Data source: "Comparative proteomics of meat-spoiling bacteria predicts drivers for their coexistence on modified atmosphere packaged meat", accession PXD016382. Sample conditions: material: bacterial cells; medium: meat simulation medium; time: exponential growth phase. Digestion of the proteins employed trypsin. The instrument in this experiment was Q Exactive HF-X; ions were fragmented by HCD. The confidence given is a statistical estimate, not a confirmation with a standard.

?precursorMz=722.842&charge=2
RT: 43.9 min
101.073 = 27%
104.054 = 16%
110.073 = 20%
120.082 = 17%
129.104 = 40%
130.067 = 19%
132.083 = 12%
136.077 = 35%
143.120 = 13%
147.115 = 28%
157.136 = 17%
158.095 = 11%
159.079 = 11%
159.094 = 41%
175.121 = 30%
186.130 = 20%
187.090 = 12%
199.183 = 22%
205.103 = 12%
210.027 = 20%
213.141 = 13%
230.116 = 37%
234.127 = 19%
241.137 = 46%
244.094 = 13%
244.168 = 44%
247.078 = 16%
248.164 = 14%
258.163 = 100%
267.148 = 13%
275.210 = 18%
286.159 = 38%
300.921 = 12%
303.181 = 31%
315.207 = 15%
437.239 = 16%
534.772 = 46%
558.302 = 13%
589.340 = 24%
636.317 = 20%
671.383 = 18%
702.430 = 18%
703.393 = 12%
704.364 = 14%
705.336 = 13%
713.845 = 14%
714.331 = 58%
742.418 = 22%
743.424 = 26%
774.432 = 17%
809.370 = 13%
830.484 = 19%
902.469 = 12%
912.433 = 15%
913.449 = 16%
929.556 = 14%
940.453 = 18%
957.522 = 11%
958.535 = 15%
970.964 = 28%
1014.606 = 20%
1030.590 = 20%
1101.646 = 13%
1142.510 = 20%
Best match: NFDRFEFGEAGR
Certainty: 0.90
Close rivals: none
Formula: C64H89N19O20
Monoisotopic mass: 1443.6531 Da
Interpreted peaks:
175.121 → y1
303.181 → y3
636.317 → y6
912.433 → y8
534.772 → y9 2+
809.370 → b6
1142.510 → b9
158.095 → y1-NH3
286.159 → y3-NH3
234.127 → a2
713.845 → precursor-H2O 2+
714.331 → precursor-NH3 2+
120.082 → imm F
Probably mixed in: AGTMTTVHAYTASQALQDAPK, charge 3, m/z 721.37; its peaks: y1 147.115, b3 230.116, y2 244.168, y3 315.207, y6 671.383, y7 742.418